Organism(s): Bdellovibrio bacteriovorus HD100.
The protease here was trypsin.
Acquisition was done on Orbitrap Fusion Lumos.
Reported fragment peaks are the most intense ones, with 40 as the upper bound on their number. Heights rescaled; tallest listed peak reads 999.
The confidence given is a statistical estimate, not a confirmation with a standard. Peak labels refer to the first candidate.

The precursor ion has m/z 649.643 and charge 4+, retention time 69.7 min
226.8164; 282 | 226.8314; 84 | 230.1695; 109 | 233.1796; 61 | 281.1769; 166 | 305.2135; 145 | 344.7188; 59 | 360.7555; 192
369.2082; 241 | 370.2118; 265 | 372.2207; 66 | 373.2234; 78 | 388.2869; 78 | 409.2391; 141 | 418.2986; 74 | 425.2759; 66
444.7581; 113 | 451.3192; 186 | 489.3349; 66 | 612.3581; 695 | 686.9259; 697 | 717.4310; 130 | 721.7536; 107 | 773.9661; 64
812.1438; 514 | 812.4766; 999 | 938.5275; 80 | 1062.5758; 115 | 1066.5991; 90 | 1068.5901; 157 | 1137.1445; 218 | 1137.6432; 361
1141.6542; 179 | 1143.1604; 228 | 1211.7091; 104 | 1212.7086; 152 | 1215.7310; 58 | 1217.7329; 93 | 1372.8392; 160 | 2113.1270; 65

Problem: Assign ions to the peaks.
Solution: 305.2135 -> intact tag, 360.7555 -> y3^2+, 418.2986 -> b1, 425.2759 -> y4^2+, 451.3192 -> y1, 612.3581 -> b5^2+, 686.9259 -> y9^2+, 717.4310 -> b7^2+, 773.9661 -> b8^2+, 938.5275 -> b11^2+, 1372.8392 -> y9

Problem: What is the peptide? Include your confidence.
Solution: [+304.2071]-LEEK[+304.2071]DPLLAEEIRK[+304.2071]
Confidence: 99%
Competing matches: n/a

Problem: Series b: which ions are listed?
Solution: b1, b5, b7, b8 and b11.

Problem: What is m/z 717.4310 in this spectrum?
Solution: At m/z 717.4310: b7^2+, corresponding to the first 7 residues (LEEKDPL), charge 2+.

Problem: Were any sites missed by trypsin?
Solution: 2 altogether: after K4 and R13.